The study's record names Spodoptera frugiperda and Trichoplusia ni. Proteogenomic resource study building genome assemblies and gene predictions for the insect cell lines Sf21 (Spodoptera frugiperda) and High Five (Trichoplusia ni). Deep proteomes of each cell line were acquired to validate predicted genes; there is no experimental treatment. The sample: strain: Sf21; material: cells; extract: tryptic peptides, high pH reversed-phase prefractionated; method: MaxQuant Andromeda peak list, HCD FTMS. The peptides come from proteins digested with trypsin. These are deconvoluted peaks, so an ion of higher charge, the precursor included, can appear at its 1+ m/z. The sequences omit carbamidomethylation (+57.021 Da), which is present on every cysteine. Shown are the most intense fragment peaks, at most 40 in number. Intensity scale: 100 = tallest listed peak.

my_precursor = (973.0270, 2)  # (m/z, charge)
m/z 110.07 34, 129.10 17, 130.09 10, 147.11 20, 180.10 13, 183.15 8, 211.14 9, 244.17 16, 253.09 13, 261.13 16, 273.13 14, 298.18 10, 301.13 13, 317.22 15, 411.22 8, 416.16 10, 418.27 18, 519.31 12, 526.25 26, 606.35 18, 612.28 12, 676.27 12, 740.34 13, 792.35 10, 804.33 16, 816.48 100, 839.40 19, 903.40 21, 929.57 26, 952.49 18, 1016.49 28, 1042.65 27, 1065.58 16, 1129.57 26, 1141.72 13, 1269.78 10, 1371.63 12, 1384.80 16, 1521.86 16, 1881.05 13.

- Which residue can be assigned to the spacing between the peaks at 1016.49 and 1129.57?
  Subtraction gives 113.08, which matches the residue mass of leucine or isoleucine (L/I) (113.08).

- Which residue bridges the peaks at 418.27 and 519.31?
  Delta = 101.04; match: threonine (T) (residue mass 101.05).

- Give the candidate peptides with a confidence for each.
  LM(ox)YHDQVIIPLSTTGLK
Confidence: 99%

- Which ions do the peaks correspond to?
  110.07 (Imm-H), 129.10 (y1-H2O), 130.09 (y1-NH3), 147.11 (y1), 183.15 (IP-CO internal), 211.14 (IP internal), 253.09 (HD internal), 261.13 (b2), 273.13 (YH-CO internal), 298.18 (PLS internal), 301.13 (YH internal), 317.22 (y3), 416.16 (YHD internal), 418.27 (y4), 519.31 (y5), 606.35 (y6), 612.28 (b5-CH4SO), 676.27 (b5), 740.34 (b6-CH4SO), 804.33 (b6), 816.48 (y8), 839.40 (b7-CH4SO), 903.40 (b7), 929.57 (y9), 952.49 (b8-CH4SO), 1016.49 (b8), 1042.65 (y10), 1065.58 (b9-CH4SO), 1129.57 (b9), 1141.72 (y11), 1269.78 (y12), 1384.80 (y13), 1521.86 (y14)

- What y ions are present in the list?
  y1, y3, y4, y5, y6, y8, y9, y10, y11, y12, y13 and y14.